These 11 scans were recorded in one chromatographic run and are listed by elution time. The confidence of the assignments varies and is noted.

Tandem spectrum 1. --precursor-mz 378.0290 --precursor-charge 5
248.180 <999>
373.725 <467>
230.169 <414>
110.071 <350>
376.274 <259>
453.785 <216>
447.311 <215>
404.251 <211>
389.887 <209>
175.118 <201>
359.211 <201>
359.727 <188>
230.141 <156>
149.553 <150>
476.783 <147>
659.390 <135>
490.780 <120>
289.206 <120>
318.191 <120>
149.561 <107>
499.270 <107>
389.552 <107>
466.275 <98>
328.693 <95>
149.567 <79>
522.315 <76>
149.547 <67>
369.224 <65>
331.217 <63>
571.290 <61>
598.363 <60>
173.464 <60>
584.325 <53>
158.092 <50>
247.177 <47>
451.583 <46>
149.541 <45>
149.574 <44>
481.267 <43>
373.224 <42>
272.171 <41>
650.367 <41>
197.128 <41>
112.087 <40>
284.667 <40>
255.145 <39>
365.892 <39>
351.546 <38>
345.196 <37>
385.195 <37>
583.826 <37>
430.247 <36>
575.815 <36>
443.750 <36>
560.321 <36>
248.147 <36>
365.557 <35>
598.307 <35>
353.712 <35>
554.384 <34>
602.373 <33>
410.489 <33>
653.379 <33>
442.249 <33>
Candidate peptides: unassigned
Measured neutral mass: 1885.109 Da

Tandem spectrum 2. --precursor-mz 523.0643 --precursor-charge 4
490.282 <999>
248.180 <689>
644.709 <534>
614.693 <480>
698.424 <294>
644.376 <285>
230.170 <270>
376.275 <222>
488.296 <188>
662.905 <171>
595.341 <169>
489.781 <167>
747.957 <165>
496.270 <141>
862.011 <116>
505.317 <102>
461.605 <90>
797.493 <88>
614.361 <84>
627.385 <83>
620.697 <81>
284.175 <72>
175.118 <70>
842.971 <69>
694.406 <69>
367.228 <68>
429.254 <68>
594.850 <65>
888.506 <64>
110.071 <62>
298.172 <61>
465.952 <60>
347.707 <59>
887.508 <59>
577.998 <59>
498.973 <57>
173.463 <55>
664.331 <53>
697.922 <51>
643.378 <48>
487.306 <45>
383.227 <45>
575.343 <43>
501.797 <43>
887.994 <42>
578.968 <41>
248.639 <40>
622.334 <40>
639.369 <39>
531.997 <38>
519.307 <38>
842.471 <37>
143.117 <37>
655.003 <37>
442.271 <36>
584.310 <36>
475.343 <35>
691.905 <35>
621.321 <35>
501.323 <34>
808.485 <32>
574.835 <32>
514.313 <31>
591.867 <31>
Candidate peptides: none found
Measured neutral mass: 2088.228 Da

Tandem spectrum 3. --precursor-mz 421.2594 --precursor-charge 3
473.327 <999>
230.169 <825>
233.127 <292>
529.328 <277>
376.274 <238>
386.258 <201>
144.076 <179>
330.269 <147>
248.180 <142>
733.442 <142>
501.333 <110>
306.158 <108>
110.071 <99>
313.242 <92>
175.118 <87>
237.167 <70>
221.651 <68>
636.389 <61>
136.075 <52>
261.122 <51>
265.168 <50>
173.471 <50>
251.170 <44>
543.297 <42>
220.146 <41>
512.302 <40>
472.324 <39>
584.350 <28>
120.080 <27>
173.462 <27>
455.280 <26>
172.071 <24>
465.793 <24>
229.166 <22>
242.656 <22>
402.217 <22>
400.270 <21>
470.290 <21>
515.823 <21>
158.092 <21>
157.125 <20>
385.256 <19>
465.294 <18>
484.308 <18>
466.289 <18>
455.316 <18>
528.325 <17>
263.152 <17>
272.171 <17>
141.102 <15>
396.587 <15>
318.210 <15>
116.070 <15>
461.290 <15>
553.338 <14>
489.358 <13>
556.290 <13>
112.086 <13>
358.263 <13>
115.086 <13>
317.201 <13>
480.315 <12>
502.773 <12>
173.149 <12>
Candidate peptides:
- [TMT6plex]-TPTPYPK[TMT6plex] (prob. 0.30)
- none of these (prob. 0.70)
Measured neutral mass: 1260.756 Da
Fragment ions: 376.274 [y1] | 473.327 [y2] | 237.167 [y2++] | 636.389 [y3] | 733.442 [y4] | 358.263 [y1-H2O] | 455.316 [y2-H2O] | 400.270 [a2] | 136.075 [immonium Y] | 230.169 [whole tag]

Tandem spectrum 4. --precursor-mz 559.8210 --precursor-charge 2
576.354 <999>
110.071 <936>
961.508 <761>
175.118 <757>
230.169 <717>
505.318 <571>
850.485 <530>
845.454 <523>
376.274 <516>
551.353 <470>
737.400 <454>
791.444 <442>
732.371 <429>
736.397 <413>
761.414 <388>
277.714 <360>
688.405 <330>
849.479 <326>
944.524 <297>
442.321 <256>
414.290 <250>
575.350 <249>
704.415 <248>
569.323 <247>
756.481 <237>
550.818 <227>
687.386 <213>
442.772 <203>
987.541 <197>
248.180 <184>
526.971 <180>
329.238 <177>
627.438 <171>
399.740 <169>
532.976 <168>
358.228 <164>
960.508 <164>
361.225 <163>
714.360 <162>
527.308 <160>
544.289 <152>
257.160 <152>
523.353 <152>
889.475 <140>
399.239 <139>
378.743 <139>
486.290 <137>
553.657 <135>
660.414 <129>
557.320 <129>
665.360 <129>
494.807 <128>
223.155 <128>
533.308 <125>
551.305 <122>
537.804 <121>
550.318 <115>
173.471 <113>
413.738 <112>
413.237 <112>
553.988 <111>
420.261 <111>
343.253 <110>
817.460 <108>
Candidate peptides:
- [TMT6plex]-QGESTLVR (prob. 0.50)
- none of these (prob. 0.50)
Measured neutral mass: 1117.627 Da
Fragment ions: 175.118 [y1] | 575.350 [y5] | 761.414 [y7] | 358.228 [b1] | 544.289 [b3] | 732.371 [b5] | 845.454 [b6] | 944.524 [b7] | 257.160 [y2-NH3] | 714.360 [b5-H2O] | 817.460 [a6] | 550.818 [precursor-H2O++] | 551.305 [precursor-NH3++] | 230.169 [whole tag]
Likely interfering peptide: [TMT6plex]-IAHHHLAYEVVR/3 at m/z 558.65, with 414.290 [b2] | 551.353 [b3] | 665.360 [y5] | 688.405 [b4] | 736.397 [y6] | 849.479 [y7]

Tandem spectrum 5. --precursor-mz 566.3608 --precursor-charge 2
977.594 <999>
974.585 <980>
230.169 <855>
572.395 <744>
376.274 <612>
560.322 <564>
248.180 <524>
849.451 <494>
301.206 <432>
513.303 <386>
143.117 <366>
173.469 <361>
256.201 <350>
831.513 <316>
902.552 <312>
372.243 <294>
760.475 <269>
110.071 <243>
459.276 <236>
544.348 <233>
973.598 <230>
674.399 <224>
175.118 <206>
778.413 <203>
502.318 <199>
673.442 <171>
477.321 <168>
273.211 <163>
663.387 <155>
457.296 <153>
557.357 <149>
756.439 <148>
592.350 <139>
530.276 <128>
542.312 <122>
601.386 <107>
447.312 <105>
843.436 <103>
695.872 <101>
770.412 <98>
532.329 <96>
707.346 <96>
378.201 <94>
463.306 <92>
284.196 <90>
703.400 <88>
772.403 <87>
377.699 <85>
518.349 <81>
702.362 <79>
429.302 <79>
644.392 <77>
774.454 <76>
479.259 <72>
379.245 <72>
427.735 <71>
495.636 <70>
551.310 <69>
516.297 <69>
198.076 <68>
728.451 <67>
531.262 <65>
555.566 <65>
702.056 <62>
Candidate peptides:
- [TMT6plex]-AASTPVK[TMT6plex] (prob. 0.80)
- none of these (prob. 0.20)
Measured neutral mass: 1130.707 Da
Fragment ions: 376.274 [y1] | 572.395 [y3] | 673.442 [y4] | 760.475 [y5] | 831.513 [y6] | 301.206 [b1] | 372.243 [b2] | 459.276 [b3] | 560.322 [b4] | 756.439 [b6] | 542.312 [b4-H2O] | 273.211 [a1] | 532.329 [a4] | 728.451 [a6] | 557.357 [precursor-H2O++] | 230.169 [whole tag]

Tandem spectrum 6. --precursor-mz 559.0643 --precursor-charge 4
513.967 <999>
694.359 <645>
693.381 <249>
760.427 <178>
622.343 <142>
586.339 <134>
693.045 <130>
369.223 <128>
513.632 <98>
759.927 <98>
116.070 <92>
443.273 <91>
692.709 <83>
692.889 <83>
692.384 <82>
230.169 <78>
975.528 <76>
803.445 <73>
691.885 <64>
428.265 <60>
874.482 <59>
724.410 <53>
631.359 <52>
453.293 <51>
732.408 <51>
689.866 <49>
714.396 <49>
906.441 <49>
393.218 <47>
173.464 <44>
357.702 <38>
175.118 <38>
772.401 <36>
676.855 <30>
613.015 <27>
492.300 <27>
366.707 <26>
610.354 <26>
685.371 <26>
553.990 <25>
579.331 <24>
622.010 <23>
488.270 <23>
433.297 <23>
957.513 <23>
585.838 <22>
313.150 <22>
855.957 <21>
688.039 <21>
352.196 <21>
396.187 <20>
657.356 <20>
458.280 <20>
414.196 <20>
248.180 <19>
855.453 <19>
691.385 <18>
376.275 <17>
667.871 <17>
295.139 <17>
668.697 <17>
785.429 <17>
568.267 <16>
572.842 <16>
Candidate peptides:
- [TMT6plex]-YVSDPDK[TMT6plex]DK[TMT6plex]EPPR (prob. 0.75)
- none of these (prob. 0.25)
Measured neutral mass: 2232.228 Da
Fragment ions: 175.118 [y1] | 369.223 [y3] | 428.265 [y5++] | 443.273 [y7+++] | 513.967 [y9+++] | 492.300 [b2] | 579.331 [b3] | 694.359 [b4] | 906.441 [b6] | 689.866 [b8++] | 622.343 [b10+++] | 352.196 [y3-NH3] | 685.371 [int DPDK[TMT6plex]] | 230.169 [whole tag]

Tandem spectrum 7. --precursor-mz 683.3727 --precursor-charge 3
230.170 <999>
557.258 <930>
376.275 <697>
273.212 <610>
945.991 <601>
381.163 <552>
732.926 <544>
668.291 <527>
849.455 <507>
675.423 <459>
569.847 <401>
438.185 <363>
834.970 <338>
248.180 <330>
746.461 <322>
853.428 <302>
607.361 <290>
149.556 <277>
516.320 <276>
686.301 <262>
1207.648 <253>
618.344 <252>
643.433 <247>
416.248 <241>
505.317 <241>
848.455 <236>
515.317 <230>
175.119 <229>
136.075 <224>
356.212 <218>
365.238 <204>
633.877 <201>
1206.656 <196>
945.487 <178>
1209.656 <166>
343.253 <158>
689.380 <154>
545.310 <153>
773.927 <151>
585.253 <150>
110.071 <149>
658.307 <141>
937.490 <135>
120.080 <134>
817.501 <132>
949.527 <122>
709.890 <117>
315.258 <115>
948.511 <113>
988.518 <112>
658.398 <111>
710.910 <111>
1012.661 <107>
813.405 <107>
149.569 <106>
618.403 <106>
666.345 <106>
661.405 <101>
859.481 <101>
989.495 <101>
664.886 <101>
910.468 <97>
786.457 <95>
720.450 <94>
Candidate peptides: none found
Measured neutral mass: 2047.096 Da

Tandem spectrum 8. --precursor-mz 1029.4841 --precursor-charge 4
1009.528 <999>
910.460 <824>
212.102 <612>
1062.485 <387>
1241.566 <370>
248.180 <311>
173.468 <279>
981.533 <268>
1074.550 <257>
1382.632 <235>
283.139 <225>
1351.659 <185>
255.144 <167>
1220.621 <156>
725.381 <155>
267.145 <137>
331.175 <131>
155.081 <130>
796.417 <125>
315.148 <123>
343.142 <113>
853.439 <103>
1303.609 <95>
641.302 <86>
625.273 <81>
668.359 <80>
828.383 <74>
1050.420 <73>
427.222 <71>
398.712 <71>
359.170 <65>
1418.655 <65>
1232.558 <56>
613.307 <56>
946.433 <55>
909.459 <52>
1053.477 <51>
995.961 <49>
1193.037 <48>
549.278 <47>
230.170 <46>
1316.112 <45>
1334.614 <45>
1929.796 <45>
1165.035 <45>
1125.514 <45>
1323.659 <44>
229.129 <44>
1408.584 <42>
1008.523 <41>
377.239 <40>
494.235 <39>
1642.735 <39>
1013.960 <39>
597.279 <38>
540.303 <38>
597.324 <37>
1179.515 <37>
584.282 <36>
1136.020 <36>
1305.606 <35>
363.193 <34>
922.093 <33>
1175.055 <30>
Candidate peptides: no peptide assigned
Measured neutral mass: 4113.907 Da

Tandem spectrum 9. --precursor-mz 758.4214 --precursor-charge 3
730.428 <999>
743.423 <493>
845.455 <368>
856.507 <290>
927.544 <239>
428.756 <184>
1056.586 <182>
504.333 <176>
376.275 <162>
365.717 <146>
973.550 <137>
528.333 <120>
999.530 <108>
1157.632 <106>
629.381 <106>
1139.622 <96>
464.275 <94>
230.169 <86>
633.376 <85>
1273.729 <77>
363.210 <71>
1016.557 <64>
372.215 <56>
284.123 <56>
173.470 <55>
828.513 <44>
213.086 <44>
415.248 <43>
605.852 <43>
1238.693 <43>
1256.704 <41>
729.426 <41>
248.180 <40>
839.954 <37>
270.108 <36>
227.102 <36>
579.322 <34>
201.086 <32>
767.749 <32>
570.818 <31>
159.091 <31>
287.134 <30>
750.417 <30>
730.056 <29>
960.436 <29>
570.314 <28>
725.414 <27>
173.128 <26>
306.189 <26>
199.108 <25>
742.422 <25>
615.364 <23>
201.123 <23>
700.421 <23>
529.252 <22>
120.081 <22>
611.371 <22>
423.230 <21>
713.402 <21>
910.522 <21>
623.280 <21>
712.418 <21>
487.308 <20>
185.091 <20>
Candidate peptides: unknown
Measured neutral mass: 2272.242 Da

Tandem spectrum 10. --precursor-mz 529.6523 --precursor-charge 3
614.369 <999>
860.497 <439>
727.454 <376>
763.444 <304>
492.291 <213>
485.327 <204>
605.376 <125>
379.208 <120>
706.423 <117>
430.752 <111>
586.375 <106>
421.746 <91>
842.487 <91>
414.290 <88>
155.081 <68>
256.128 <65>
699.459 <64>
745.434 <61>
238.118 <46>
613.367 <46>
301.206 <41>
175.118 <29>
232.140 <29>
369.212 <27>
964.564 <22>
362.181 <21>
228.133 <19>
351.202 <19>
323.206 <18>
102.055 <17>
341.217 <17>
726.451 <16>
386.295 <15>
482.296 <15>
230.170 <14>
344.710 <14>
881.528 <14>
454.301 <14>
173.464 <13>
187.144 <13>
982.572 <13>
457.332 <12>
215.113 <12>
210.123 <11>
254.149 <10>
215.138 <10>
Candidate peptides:
- [TMT6plex]-ALAELPGTLLFGR (prob. 0.90)
Measured neutral mass: 1585.935 Da
Fragment ions: 175.118 [y1] | 232.140 [y2] | 379.208 [y3] | 492.291 [y4] | 605.376 [y5] | 706.423 [y6] | 763.444 [y7] | 860.497 [y8] | 430.752 [y8++] | 301.206 [b1] | 414.290 [b2] | 485.327 [b3] | 614.369 [b4] | 727.454 [b5] | 881.528 [b7] | 982.572 [b8] | 215.113 [y2-NH3] | 362.181 [y3-NH3] | 344.710 [y6-H2O++] | 745.434 [y7-H2O] | 842.487 [y8-H2O] | 421.746 [y8-H2O++] | 964.564 [b8-H2O] | 386.295 [a2] | 457.332 [a3] | 586.375 [a4] | 699.459 [a5] | 155.081 [int PG] | 187.144 [int TL-CO] | 215.138 [int TL] | 238.118 [int PGT-H2O] | 256.128 [int PGT] | 369.212 [int LPGT] | 482.296 [int PGTLL] | 102.055 [immonium E] | 230.170 [whole tag]

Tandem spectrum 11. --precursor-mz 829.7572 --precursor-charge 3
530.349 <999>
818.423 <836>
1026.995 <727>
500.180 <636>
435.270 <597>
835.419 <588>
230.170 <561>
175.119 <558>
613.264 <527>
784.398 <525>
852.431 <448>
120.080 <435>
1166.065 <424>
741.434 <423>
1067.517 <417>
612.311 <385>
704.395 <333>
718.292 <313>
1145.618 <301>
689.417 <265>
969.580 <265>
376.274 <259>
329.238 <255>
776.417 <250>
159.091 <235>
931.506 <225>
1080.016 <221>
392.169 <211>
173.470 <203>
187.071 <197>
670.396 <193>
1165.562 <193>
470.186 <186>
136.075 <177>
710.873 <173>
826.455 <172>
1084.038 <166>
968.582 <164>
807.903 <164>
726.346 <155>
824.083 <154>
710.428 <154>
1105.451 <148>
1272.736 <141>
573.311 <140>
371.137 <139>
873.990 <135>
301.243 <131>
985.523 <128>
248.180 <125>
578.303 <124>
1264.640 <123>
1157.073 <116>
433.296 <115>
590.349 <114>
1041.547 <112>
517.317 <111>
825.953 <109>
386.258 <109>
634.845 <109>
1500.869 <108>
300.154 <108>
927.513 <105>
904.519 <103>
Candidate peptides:
- [TMT6plex]-VSTWDIFADRPADFSDLFR (prob. 0.95)
From protein: Pre-mRNA-splicing factor (CTHT_0071530, G0SFN9); Measured neutral mass: 2486.250 Da
Fragment ions: 175.119 [y1] | 435.270 [y3] | 784.398 [y6] | 1067.517 [y9] | 612.311 [y10++] | 835.419 [y14++] | 1080.016 [y18++] | 329.238 [b1] | 517.317 [b3] | 818.423 [b5] | 931.506 [b6] | 1264.640 [b9] | 710.873 [b10++] | 852.431 [b13++] | 1026.995 [b16++] | 1157.073 [b18++] | 301.243 [a1] | 824.083 [precursor-NH3+++] | 187.071 [int AD] | 120.080 [immonium F] | 159.091 [immonium W] | 230.170 [whole tag]

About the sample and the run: This sample is of Thermochaetoides thermophila origin. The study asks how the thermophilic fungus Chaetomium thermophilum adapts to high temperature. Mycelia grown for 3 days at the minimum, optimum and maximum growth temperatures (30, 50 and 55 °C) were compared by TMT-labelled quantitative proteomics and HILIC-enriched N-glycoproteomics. Sample conditions: strain: CGMCC 3.17990; material: mycelium; medium: CCM medium; time: 3 days growth; temperature: 30, 50 and 55 °C mixed in one TMT set; fraction: 12. Protease used: trypsin. Fragment spectra were generated by HCD and measured on Q Exactive Plus.